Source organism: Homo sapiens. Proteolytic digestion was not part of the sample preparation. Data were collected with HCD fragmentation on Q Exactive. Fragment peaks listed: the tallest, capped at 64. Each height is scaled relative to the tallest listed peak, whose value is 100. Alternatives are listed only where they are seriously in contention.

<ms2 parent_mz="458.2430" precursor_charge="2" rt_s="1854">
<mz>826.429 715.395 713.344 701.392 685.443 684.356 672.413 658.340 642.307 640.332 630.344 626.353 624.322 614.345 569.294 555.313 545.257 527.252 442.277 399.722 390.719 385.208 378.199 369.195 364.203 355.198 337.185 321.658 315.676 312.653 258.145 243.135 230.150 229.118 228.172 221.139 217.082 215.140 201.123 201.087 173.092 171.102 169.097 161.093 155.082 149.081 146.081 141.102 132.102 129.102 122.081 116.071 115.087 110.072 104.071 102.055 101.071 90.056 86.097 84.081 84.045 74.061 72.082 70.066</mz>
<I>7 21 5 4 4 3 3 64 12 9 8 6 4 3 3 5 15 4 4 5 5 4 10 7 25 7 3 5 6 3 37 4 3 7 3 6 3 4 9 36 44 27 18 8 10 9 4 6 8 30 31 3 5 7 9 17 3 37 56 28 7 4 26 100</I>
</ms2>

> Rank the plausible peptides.
AETKDIPAA (confidence 99%)

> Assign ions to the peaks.
70.066 imm. P
658.340 b6
86.097 imm. L/I
173.092 a2
90.056 y1
258.145 y3
201.087 b2
84.081 imm. K-17
715.395 y7
169.097 PA internal
102.055 imm. E
545.257 b5
378.199 b7^2
201.123 DI-28 internal
640.332 b6-18
630.344 a6
161.093 y2
826.429 b8
369.195 b7-18^2
229.118 DI internal
84.045 imm. E-18
141.102 PA-28 internal
527.252 b5-18
74.061 imm. T
230.150 TK internal
614.345 y6

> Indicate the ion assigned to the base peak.
m/z 70.066: imm. P, the immonium ion of proline.

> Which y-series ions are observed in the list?
y1, y2, y3, y6 and y7.

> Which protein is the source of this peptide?
Up-regulator of cell proliferation (URGCP, Q8TCY9), residues 790 to 798.

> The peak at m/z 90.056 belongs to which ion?
You are looking at y1 at m/z 90.056, which corresponds to the last residue (A), charge 1+.